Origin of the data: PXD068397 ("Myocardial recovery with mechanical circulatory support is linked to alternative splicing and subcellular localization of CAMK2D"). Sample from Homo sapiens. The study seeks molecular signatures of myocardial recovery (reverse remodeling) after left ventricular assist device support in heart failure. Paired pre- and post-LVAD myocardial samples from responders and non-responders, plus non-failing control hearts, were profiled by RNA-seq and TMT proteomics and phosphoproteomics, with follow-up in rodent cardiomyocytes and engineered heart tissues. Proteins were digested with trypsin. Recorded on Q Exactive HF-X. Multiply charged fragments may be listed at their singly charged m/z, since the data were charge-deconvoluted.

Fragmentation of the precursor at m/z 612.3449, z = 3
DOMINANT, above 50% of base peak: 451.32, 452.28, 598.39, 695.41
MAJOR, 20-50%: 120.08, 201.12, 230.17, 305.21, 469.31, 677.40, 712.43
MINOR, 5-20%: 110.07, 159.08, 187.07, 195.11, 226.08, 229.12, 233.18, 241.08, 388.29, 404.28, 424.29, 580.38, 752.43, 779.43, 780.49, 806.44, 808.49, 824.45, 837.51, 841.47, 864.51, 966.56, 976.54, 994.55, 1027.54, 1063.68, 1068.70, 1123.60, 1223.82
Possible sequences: {"FK(tmtpro)DLGEENFK(tmtpro)": "confident"}
Formula: C72[13C]14H133N15[15N]4O24
Calculated monoisotopic mass: 1834.0122 Da
Error: +0.4 ppm
Explained intensity: 67%
Backbone bonds with an ion: 7 of 9
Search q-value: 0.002
Protein: Albumin (ALB, P02768)
Residues: 35-44
Protein's organism: Homo sapiens
Precursor neutral mass: 1834.013 Da
Peaks accounted for: y1 +K(tmtpro) 451.32 | y2 +F 598.39 | y3 +N 712.43 | y4 +E 841.47 | y6 +GE 1027.54 | b2 +FK(tmtpro) 580.38 | b3 +D 695.41 | b4 +L 808.49 | b6 +GE 994.55 | b7 +E 1123.60 | y4-17 824.45 | b3-18 677.40 | b6-18 976.54 | a4 780.49 | a6 966.56 | int GE-28 159.08 | int GE 187.07 | int DL-28 201.12 | int DL 229.12 | immonium F 120.08 | cleaved tag 305.21